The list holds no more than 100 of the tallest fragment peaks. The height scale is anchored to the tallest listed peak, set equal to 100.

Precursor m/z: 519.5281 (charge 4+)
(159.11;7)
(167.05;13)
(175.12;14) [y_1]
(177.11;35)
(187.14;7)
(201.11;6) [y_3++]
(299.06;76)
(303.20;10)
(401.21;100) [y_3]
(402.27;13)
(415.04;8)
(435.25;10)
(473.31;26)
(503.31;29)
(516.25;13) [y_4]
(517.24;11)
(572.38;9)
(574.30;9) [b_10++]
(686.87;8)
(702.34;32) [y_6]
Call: FKKGDELETVILSVDPER
Assignment confidence: 0.90
Competing matches: nothing close
Explained intensity: 40% | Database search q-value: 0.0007 | From protein: Small ribosomal subunit protein bS1 (rpsA, Q9HZ71) | Protein positions: 409-426
Another precursor seems to contribute: LTAHVPLHFINEEVAVGVK (4+, m/z 519.04): y_3 303.20, y_4 402.27, y_5 473.31, y_6 572.38

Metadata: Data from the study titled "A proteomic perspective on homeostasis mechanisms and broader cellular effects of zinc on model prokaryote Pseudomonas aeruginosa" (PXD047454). The sample was taken from Pseudomonas aeruginosa PAO1. Experimental condition: material: cells; medium: M9 minimal medium; time: 16 h (mid-log phase). Enzyme used for proteolysis: trypsin. Data acquired on Q Exactive.